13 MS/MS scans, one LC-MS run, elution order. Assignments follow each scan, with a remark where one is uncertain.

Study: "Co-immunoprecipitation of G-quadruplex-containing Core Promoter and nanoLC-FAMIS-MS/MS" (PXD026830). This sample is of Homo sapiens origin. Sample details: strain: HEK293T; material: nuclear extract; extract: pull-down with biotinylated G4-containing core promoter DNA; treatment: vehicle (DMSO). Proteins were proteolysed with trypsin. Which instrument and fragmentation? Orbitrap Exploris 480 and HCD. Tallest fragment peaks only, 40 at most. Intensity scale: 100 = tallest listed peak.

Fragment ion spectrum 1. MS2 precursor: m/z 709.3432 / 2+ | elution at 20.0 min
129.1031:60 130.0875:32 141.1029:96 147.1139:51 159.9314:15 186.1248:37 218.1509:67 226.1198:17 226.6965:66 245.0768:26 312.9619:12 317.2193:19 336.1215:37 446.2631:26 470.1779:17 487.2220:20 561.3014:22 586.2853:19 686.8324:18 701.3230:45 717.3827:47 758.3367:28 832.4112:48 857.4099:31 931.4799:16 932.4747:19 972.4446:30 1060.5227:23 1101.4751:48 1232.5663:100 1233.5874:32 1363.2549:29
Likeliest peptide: (+57.02)-KGDEVDGVDEVAK 0.45 / K(+57.02)GDEVDGVDEVAK 0.25
Too few site-determining ions to place the modification firmly.
Neutral mass: 1416.672 Da
Peak assignments (best match): 129.1031 y1-H2O | 130.0875 y1-NH3 | 147.1139 y1 | 186.1248 b1 | 218.1509 y2 | 226.1198 b2-NH3 | 245.0768 int DE | 317.2193 y3 | 446.2631 y4 | 487.2220 b4 | 586.2853 b5 | 701.3230 b6 | 717.3827 y7 | 758.3367 b7 | 832.4112 y8 | 857.4099 b8 | 931.4799 y9 | 972.4446 b9 | 1060.5227 y10 | 1101.4751 b10 | 1232.5663 y12

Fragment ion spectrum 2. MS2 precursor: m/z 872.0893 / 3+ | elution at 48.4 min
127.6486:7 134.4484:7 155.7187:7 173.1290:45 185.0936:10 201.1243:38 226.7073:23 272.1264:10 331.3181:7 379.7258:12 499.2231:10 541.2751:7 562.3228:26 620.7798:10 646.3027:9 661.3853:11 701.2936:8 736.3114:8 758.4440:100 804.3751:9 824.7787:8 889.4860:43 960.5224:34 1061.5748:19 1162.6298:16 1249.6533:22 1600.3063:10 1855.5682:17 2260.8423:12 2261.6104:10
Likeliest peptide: TVTTSSSGTNPSSSASTTAMPVTQSVK 0.90
Explained intensity: 73%
Protein's organism: Homo sapiens
Neutral mass: 2613.246 Da
Peak assignments: 173.1290 a2 | 185.0936 int PS | 201.1243 b2 | 272.1264 int PSS | 379.7258 y7++ | 562.3228 y5 | 646.3027 b7-H2O | 661.3853 y6 | 758.4440 y7 | 804.3751 b9-H2O | 889.4860 y8 | 960.5224 y9 | 1061.5748 y10 | 1162.6298 y11 | 1249.6533 y12

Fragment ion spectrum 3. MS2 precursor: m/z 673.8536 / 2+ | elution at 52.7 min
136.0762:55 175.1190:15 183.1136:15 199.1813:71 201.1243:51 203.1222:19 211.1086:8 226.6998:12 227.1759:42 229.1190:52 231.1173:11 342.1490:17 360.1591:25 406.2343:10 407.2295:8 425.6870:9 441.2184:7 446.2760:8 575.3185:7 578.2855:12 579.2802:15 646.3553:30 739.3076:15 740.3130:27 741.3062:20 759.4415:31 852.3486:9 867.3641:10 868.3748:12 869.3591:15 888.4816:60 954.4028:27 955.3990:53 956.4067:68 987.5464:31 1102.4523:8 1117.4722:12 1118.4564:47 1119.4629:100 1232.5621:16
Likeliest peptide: EVMVELAENGKK 0.99
Explained intensity: 31%
Protein's organism: Homo sapiens
Neutral mass: 1345.693 Da
Peak assignments: 201.1243 a2 | 211.1086 b2-H2O | 229.1190 b2 | 342.1490 b3-H2O | 360.1591 b3 | 441.2184 b4-H2O | 446.2760 y4 | 575.3185 y5 | 646.3553 y6 | 759.4415 y7 | 888.4816 y8 | 987.5464 y9

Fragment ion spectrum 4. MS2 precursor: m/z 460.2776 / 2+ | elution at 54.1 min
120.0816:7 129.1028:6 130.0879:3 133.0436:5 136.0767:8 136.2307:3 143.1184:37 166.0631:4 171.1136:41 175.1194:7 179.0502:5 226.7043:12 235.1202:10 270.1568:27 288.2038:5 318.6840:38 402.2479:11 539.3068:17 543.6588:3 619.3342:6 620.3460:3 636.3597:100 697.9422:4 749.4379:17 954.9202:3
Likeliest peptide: AVLPHNIR 0.99
Explained intensity: 82%
Protein's organism: Homo sapiens
Neutral mass: 918.541 Da
Peak assignments: 143.1184 a2 | 171.1136 b2 | 175.1194 y1 | 235.1202 int PH | 270.1568 y4++ | 288.2038 y2 | 318.6840 y5++ | 402.2479 y3 | 539.3068 y4 | 619.3342 y5-NH3 | 636.3597 y5 | 749.4379 y6

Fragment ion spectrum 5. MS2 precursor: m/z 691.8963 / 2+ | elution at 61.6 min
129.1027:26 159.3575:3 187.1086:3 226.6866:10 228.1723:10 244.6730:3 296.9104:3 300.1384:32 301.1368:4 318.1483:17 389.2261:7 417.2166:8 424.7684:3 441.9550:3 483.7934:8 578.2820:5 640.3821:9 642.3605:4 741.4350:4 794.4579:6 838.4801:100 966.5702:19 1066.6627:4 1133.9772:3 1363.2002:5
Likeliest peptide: VSMVKPTPGLTPR 0.99
Explained intensity: 71%
Protein's organism: Homo sapiens
Neutral mass: 1381.778 Da
Peak assignments: 187.1086 b2 | 228.1723 int VK | 300.1384 b3-H2O | 318.1483 b3 | 417.2166 b4 | 483.7934 y9++ | 640.3821 y6 | 642.3605 b6 | 741.4350 y7 | 838.4801 y8 | 966.5702 y9

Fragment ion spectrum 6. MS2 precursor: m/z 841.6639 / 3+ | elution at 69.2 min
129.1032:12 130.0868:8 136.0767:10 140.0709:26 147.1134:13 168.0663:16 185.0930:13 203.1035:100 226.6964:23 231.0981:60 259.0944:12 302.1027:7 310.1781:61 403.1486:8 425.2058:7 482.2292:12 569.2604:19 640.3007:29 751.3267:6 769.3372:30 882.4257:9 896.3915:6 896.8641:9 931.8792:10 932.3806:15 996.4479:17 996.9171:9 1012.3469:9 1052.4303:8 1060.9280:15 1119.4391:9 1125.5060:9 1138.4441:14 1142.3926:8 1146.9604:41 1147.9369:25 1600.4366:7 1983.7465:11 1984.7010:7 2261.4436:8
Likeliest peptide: TEGDEEAEEEQEENLEASGDYK, carrying a sodium ion in place of a proton (+21.982 Da) at an undetermined site 0.90
Protein's organism: Homo sapiens
Neutral mass: 2521.970 Da
Peak assignments: 129.1032 y1-H2O | 130.0868 y1-NH3 | 136.0767 immonium Y | 147.1134 y1 | 203.1035 a2 | 231.0981 b2 | 259.0944 int EE | 302.1027 int EGD | 310.1781 y2 | 403.1486 b4 | 425.2058 y3 | 482.2292 y4 | 569.2604 y5 | 640.3007 y6 | 751.3267 y7-H2O | 769.3372 y7 | 882.4257 y8 | 931.8792 y16++ | 932.3806 y16++ isotope | 996.4479 y9 | 1012.3469 b9 | 1052.4303 y18-NH3++ | 1060.9280 y18++ | 1125.5060 y10 | 1138.4441 y20-NH3++ | 1146.9604 y20++

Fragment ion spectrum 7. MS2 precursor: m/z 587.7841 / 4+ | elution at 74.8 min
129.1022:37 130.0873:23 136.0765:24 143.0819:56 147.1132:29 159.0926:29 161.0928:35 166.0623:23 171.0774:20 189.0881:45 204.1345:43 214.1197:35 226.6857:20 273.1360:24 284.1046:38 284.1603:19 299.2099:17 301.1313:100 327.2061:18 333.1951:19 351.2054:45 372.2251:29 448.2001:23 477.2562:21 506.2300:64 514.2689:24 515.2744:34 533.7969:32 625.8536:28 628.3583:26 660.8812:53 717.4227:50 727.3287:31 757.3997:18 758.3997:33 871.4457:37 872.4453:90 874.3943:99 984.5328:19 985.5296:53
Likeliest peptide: KSESEVEEAAAIIAQRPDNPR plus a calcium ion in place of two protons (+37.947 Da), site not determined 0.40 / QSRLC(+57.02)MVRPC(+57.02)EADLEENIK 0.10
The fragments do not clearly separate these candidates.
Neutral mass: 2347.107 Da
Peak assignments (best match): 477.2562 y8++ | 533.7969 y9++ | 625.8536 y11++

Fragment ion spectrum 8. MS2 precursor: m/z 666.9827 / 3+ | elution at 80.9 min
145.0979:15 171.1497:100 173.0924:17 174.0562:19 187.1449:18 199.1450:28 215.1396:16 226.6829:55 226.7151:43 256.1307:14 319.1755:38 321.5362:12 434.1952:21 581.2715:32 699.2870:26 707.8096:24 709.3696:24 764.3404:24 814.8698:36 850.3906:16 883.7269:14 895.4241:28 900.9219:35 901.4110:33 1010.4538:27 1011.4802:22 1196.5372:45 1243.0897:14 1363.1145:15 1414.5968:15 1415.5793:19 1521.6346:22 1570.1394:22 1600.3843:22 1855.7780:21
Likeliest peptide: VVTATLW(+31.99)GEDADKFDGSR 0.90
Explained intensity: 63%
Protein's organism: Homo sapiens
Neutral mass: 1997.926 Da
Peak assignments: 145.0979 int TA-CO | 171.1497 a2 | 173.0924 int TA | 187.1449 int TL-CO | 199.1450 b2 | 215.1396 int TL | 319.1755 y3 | 434.1952 y4 | 581.2715 y5 | 699.2870 y12-NH3++ | 707.8096 y12++ | 709.3696 y6 | 764.3404 y13++ | 814.8698 y14++ | 850.3906 y15++ | 895.4241 y8 | 900.9219 y16++ | 1010.4538 y9 | 1196.5372 y11 | 1414.5968 y12

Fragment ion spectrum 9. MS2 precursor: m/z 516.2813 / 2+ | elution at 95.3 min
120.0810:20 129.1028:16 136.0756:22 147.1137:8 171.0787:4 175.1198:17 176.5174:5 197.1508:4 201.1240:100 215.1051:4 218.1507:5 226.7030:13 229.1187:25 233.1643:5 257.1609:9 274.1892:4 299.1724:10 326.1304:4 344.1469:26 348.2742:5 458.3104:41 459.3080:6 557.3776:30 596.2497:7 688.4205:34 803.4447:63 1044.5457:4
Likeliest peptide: DLDMVAIVR 0.99
Explained intensity: 71%
Protein's organism: Homo sapiens
Neutral mass: 1030.548 Da
Peak assignments: 175.1198 y1 | 201.1240 a2 | 229.1187 b2 | 257.1609 y2-NH3 | 274.1892 y2 | 344.1469 b3 | 458.3104 y4 | 557.3776 y5 | 688.4205 y6 | 803.4447 y7

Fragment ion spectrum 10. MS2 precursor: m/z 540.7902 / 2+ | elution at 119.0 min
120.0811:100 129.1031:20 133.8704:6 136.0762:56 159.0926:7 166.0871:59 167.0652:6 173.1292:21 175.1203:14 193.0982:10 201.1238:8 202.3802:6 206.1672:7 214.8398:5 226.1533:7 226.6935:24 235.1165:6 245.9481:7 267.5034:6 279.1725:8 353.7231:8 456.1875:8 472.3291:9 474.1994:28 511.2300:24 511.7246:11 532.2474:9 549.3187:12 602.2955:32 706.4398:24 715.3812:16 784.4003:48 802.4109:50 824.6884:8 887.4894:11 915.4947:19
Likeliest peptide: KPGGFDISLF 0.99
Explained intensity: 57%
Protein's organism: Homo sapiens
Neutral mass: 1079.566 Da
Peak assignments: 120.0811 immonium F | 166.0871 y1 | 173.1292 int IS-CO | 201.1238 int IS | 226.1533 b2 | 279.1725 y2 | 474.1994 int PGGFD | 602.2955 b6 | 715.3812 b7 | 784.4003 b8-H2O | 802.4109 b8 | 915.4947 b9

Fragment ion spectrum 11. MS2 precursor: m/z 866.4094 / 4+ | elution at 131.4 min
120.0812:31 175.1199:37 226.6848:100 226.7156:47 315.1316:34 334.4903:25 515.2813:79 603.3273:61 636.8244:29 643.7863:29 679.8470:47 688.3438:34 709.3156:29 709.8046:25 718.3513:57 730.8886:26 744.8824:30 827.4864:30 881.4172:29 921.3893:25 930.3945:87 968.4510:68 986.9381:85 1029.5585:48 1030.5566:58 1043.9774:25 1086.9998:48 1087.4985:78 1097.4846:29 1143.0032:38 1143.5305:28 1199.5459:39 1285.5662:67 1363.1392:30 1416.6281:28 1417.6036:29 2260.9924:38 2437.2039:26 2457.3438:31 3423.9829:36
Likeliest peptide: KRPNLFASDMQSLIENAEMSTESYDQGKDR with an M+2 precursor 0.90
Explained intensity: 67%
Protein's organism: Homo sapiens
Neutral mass: 3461.608 Da (M+2 peak)
Peak assignments: 120.0812 immonium F | 175.1199 y1 | 315.1316 int ENA | 515.2813 b9++ | 603.3273 y5 | 679.8470 b12-NH3++ | 688.3438 b12++ | 718.3513 y6 | 744.8824 b13++ | 827.4864 b7 | 881.4172 y7 | 921.3893 y16-H2O++ | 930.3945 y16++ | 968.4510 y8 | 986.9381 y17++ | 1029.5585 b9 | 1030.5566 b9 isotope | 1086.9998 y19++ | 1087.4985 y19++ isotope | 1097.4846 y9 | 1285.5662 y11 | 1363.1392 b24-H2O++ | 1416.6281 y12 | 1417.6036 y25-H2O++

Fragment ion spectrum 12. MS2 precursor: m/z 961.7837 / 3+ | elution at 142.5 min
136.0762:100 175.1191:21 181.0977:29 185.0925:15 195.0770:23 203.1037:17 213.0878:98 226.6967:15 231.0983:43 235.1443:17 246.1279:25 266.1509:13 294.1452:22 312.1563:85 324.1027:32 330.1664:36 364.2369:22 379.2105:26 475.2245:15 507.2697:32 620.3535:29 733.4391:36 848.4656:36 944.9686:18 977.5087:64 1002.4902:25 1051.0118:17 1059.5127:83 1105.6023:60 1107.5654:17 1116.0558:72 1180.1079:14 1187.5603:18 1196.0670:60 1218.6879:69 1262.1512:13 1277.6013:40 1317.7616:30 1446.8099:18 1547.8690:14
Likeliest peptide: ETVYC(+57.02)LNDD(-18.01)DETEVLKEDIIQGFR 0.25 / ETVYC(+57.02)LNDDD(-18.01)ETEVLKEDIIQGFR 0.25 / ETVYC(+57.02)LNDDDET(-18.01)EVLKEDIIQGFR 0.20 / ETVYC(+57.02)LNDDDE(-18.01)TEVLKEDIIQGFR 0.15
Too few site-determining ions to place the modification firmly.
Protein's organism: Homo sapiens
Neutral mass: 2882.329 Da
Peak assignments (best match): 136.0762 immonium Y | 175.1191 y1 | 203.1037 a2 | 213.0878 b2-H2O | 231.0983 b2 | 312.1563 b3-H2O | 324.1027 int YC(+57.02) | 330.1664 b3 | 379.2105 y3 | 475.2245 b4-H2O | 507.2697 y4 | 620.3535 y5 | 733.4391 y6 | 848.4656 y7 | 944.9686 y16++ | 977.5087 y8 | 1002.4902 y17++ | 1059.5127 y18++ | 1105.6023 y9 | 1116.0558 y19++ | 1187.5603 y20-NH3++ | 1196.0670 y20++ | 1218.6879 y10 | 1277.6013 y21++ | 1317.7616 y11 | 1446.8099 y12 | 1547.8690 y13

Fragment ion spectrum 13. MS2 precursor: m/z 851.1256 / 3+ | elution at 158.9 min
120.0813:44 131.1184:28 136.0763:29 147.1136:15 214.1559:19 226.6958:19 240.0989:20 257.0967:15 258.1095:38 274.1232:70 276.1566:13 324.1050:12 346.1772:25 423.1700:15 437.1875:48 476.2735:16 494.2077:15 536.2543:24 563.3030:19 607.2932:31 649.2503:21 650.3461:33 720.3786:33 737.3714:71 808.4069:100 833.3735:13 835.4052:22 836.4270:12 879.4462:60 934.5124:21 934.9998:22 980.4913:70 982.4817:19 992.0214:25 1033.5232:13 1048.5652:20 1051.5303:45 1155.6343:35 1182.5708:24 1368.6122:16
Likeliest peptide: unknown
Neutral mass: 2550.355 Da